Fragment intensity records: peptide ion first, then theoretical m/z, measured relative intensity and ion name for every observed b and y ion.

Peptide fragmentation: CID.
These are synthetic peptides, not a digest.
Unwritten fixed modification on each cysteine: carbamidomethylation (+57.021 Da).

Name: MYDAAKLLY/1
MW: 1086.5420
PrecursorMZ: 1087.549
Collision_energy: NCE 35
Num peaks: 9
410.138 3 b3
481.175 4 b4
536.344 5 y4
552.212 13 b5
607.381 2 y5
678.419 3 y6
680.307 10 b6
793.391 52 b7
906.475 100 b8

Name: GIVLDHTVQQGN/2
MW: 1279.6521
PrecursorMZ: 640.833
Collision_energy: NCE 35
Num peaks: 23
190.082 5 y2
270.181 7 b3
318.141 30 y3
383.265 4 b4
446.199 35 y4
482.267 5 b9^2
498.292 4 b5
506.246 3 y9^2
545.268 4 y5
546.296 57 b10^2
555.781 15 y10^2
574.807 92 b11^2
612.323 4 y11^2
635.351 1 b6
736.399 5 b7
783.374 4 y7
835.467 81 b8
898.401 11 y8
963.526 100 b9
1011.485 11 y9
1091.584 54 b10
1110.554 3 y10
1148.606 11 b11

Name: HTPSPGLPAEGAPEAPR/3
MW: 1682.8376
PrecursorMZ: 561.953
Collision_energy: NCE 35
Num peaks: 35
168.587 1 b3^2
272.172 7 y2
285.156 43 y5^2
320.674 4 y6^2
343.209 10 y3
345.682 3 b7^2
349.185 2 y7^2
394.208 10 b8^2
413.706 2 y8^2
423.199 5 b4
429.727 10 b9^2
449.225 2 y9^2
472.251 5 y4
494.248 39 b10^2
497.751 100 y10^2
520.251 3 b5
522.759 28 b11^2
554.293 2 y11^2
569.304 98 y5
577.273 3 b6
606.804 2 b13^2
631.330 4 y13^2
640.341 8 y6
671.325 2 b14^2
690.357 57 b7
697.363 40 y7
706.844 16 b15^2
723.373 2 y15^2
826.405 6 y8
858.447 3 b9
897.442 3 y9
987.489 1 b10
994.495 4 y10
1044.511 2 b11
1115.548 12 b12

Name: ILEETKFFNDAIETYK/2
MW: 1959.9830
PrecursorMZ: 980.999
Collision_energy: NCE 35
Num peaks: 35
310.176 8 y2
356.218 2 b3
411.224 10 y3
485.261 4 b4
540.266 12 y4
550.767 4 y9^2
586.308 8 b5
619.309 2 b10^2
653.350 10 y5
654.827 6 b11^2
688.348 12 y11^2
711.369 2 b12^2
714.403 13 b6
724.388 31 y6
738.872 21 y12^2
775.891 6 b13^2
826.414 4 b14^2
839.415 10 y7
861.472 29 b7
867.915 17 y14^2
907.946 6 b15^2
924.457 27 y15^2
953.457 56 y8
1008.540 10 b8
1100.526 54 y9
1122.583 6 b9
1237.610 27 b10
1247.594 100 y10
1308.647 6 b11
1375.689 21 y11
1421.731 12 b12
1476.737 17 y12
1550.774 10 b13
1734.822 4 y14
1814.885 2 b15

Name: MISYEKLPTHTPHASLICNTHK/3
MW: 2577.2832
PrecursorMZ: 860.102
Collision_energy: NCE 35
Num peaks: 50
284.172 4 y2
332.164 7 b3
385.219 7 y3
433.228 4 b7^2
443.234 9 y7^2
481.754 7 b8^2
486.750 4 y8^2
495.227 4 b4
499.262 11 y4
522.269 7 y9^2
532.278 9 b9^2
590.798 29 y10^2
600.808 9 b10^2
624.270 22 b5
639.325 87 y11^2
651.332 24 b11^2
659.293 29 y5
689.848 24 y12^2
699.858 7 b12^2
752.365 27 b6
758.378 13 y13^2
768.387 27 b13^2
772.377 100 y6
803.906 33 b14^2
808.902 22 y14^2
847.422 40 b15^2
865.449 29 b7
885.461 16 y7
903.964 11 b16^2
913.970 98 y16^2
960.506 36 b17^2
962.502 4 b8
972.493 49 y8
978.018 71 y17^2
1040.521 9 b18^2
1042.539 38 y18^2
1043.530 51 y9
1063.549 7 b9
1097.543 16 b19^2
1124.071 13 y19^2
1148.067 13 b20^2
1167.587 96 y20^2
1180.589 13 y10
1200.608 24 b10
1216.596 20 b21^2
1224.129 4 y21^2
1277.642 78 y11
1301.656 62 b11
1378.690 9 y12
1398.709 4 b12

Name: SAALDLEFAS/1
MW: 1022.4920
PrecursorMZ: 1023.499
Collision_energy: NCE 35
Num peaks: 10
458.225 2 b5
566.282 2 y5
571.309 4 b6
681.309 2 y6
700.351 13 b7
794.393 2 y7
847.420 33 b8
865.430 2 y8
918.457 100 b9
936.467 2 y9

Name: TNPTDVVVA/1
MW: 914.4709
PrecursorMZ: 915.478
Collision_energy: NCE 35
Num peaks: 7
414.198 2 b4
502.287 1 y5
529.225 6 b5
628.294 23 b6
700.388 16 y7
727.362 84 b7
826.430 100 b8

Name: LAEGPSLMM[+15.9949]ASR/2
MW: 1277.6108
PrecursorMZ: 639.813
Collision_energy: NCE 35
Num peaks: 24
185.128 4 b2
262.151 8 y2
314.171 9 b3
333.188 13 y3
371.193 14 b4
454.720 25 y8^2
468.245 4 b5
480.223 14 y4
483.231 20 y9^2
547.752 100 y10^2
555.277 3 b6
583.271 22 y11^2
611.264 71 y5
668.361 15 b7
724.348 12 y6
799.402 8 b8
811.380 6 y7
908.433 69 y8
946.437 4 b9
965.454 60 y9
1017.474 8 b10
1094.497 16 y10
1104.506 4 b11
1165.534 1 y11

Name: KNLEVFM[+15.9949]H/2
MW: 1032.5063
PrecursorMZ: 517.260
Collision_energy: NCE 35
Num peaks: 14
156.077 5 y1
303.112 10 y2
339.649 2 y5^2
439.726 8 b7^2
450.181 35 y3
453.213 10 y7^2
485.272 100 b4
549.249 10 y4
584.340 8 b5
678.292 5 y5
731.409 52 b6
791.376 8 y6
878.444 10 b7
905.419 20 y7

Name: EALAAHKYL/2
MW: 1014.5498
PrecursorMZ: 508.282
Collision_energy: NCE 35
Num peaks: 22
201.087 11 b2
280.663 1 y4^2
295.165 18 y2
297.156 3 b6^2
314.171 8 b3
316.182 3 y5^2
351.700 7 y6^2
361.203 2 b7^2
385.208 9 b4
408.242 22 y7^2
423.260 51 y3
442.735 100 b8^2
443.761 81 y8^2
456.245 9 b5
560.319 16 y4
593.304 8 b6
631.356 21 y5
702.393 19 y6
721.399 16 b7
815.477 12 y7
884.462 23 b8
886.515 6 y8

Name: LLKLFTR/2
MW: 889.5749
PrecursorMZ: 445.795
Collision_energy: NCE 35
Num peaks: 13
175.119 7 y1
227.175 13 b2
276.167 6 y2
332.711 100 y5^2
355.270 6 b3
389.253 31 y6^2
423.235 67 y3
468.354 19 b4
536.319 89 y4
615.423 3 b5
664.414 72 y5
716.471 2 b6
777.498 4 y6

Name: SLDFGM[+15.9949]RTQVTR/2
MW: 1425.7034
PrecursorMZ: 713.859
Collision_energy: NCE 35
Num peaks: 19
276.167 2 y2
316.150 2 b3
375.235 1 y3
380.725 1 y6^2
454.243 2 y7^2
482.753 1 y8^2
503.294 3 y4
556.287 100 y9^2
576.279 1 b10^2
604.341 5 y5
613.801 5 y10^2
626.803 1 b11^2
667.276 3 b6
670.343 2 y11^2
823.377 2 b7
924.424 1 b8
1052.483 2 b9
1151.551 4 b10
1252.599 5 b11

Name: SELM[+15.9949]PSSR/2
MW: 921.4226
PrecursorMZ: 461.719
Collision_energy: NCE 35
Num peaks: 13
175.119 4 y1
217.082 24 b2
262.151 3 y2
297.139 3 y5^2
330.166 17 b3
353.681 69 y6^2
418.203 5 y7^2
446.236 100 y4
477.201 41 b4
593.271 30 y5
661.286 2 b6
706.355 35 y6
748.318 4 b7